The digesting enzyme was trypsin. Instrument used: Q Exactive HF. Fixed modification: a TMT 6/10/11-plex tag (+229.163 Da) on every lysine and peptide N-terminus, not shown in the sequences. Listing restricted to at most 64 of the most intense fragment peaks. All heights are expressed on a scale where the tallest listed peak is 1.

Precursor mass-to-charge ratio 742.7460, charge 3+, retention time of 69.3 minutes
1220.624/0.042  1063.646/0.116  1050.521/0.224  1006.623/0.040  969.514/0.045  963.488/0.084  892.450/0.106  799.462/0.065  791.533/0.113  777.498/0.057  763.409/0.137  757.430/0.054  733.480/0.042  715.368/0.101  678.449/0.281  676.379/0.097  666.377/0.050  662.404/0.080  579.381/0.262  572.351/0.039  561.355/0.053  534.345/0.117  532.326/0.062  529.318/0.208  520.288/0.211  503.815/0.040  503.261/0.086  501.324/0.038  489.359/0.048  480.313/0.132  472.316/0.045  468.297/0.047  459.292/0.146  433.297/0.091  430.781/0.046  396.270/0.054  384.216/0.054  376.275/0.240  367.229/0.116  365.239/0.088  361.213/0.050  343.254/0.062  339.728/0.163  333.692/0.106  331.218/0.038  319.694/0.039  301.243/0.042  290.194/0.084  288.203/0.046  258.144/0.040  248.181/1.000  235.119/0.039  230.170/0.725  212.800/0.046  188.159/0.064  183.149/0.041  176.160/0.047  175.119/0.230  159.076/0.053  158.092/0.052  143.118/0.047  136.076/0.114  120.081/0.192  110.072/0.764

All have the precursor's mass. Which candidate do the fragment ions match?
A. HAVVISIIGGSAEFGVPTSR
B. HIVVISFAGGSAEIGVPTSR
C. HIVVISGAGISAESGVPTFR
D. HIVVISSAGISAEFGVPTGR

C, HIVVISGAGISAESGVPTFR.

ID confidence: 99%
What each peak is: immonium H = 110.07, whole tag = 230.17, b4 = 678.45, b3 = 579.38, y1 = 175.12, y10 = 1050.52, y4 = 520.29, immonium F = 120.08, b4²⁺ = 339.73, b7-H2O²⁺ = 459.29, y7 = 763.41, b2 = 480.31, b1 = 367.23, b9 = 1063.65, b5 = 791.53, y8 = 892.45, y6 = 676.38, y4-NH3 = 503.26, b3²⁺ = 290.19, y9 = 963.49, b9²⁺ = 532.33, b5²⁺ = 396.27, int(SA) = 159.08, y1-NH3 = 158.09, b7²⁺ = 468.30, b6-H2O²⁺ = 430.78, y12 = 1220.62, int(ISG) = 258.14, b8 = 1006.62, b8²⁺ = 503.82